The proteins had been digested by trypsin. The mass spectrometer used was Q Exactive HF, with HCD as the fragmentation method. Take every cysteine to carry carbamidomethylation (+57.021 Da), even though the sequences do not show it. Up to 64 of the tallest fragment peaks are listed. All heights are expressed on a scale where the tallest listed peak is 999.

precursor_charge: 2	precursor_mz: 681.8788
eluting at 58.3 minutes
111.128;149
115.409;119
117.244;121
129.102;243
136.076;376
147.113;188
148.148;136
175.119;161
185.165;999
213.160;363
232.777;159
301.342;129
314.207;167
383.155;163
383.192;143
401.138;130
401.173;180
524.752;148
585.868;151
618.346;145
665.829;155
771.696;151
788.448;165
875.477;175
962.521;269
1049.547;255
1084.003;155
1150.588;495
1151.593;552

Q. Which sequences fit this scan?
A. VITSSSGISAAELK
Probability: 0.99
Also possible: -

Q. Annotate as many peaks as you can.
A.
- y1-H2O, 129.102
- y1, 147.113
- a2, 185.165
- b2, 213.160
- b3, 314.207
- y6, 618.346
- y8, 788.448
- y9, 875.477
- y10, 962.521
- y11, 1049.547
- y12, 1150.588
- y12 13C, 1151.593

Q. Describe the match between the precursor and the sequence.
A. m/z calculated: 681.8774. Resulting error: +2.1 ppm.

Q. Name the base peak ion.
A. m/z 185.165 = a2; the first 2 residues (VI), charge 1+, minus CO.

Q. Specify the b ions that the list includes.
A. b2 and b3.

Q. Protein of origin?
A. TraB family protein (MSG15.11, Q9FJ89, Arabidopsis thaliana), residues 258 to 271 (shared; other genes: 4).